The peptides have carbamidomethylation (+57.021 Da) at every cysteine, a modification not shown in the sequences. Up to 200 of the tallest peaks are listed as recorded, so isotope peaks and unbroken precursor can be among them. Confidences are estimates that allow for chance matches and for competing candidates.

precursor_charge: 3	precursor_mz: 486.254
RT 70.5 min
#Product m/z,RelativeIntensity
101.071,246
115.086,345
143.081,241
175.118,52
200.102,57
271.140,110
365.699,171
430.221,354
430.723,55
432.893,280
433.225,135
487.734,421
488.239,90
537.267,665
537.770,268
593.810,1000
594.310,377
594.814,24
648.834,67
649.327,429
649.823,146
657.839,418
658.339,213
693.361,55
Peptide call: AAQLVDEAREQAR (confidence 98%)
Molecular formula: C59H101N21O22
Calculated monoisotopic mass: 1455.7430 Da
Share of listed intensity explained: 85%
Backbone bonds with an ion: 7 of 12
Neutral mass: 1455.740 Da
Order taken from the database: V5-D6, A8-A12
Assigned peaks: 101.071 immonium Q, 115.086 a_2, 143.081 b_2, 175.118 y_1, 200.102 int AQ, 271.140 b_3, 365.699 y_6++, 430.221 y_7++, 430.723 y_7++ isotope, 537.267 y_9++, 537.770 y_9++ isotope, 593.810 y_10++, 594.310 y_10++ isotope, 594.814 y_10++ 2nd isotope, 648.834 y_11-H2O++, 649.327 y_11-NH3++, 649.823 y_11-NH3++ isotope, 657.839 y_11++, 658.339 y_11++ isotope, 693.361 y_12++

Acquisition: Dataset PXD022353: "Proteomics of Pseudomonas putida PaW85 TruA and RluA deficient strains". Taxon: Pseudomonas putida KT2440. Cells grown in M9 glucose + casamino acids to mid-log (OD580 ~1.0); whole-cell proteome trypsin digested; label-free LC-MS/MS on Agilent 1200 nanoLC with LTQ Orbitrap XL; MaxQuant/Perseus quantification. Recorded for this sample: strain: PaW85 (KT2440 isogenic); material: whole cells; genotype: rluA deletion; medium: M9 glucose + casamino acids; time: mid-log phase. Enzyme: trypsin. Acquisition instrument: LTQ Orbitrap XL.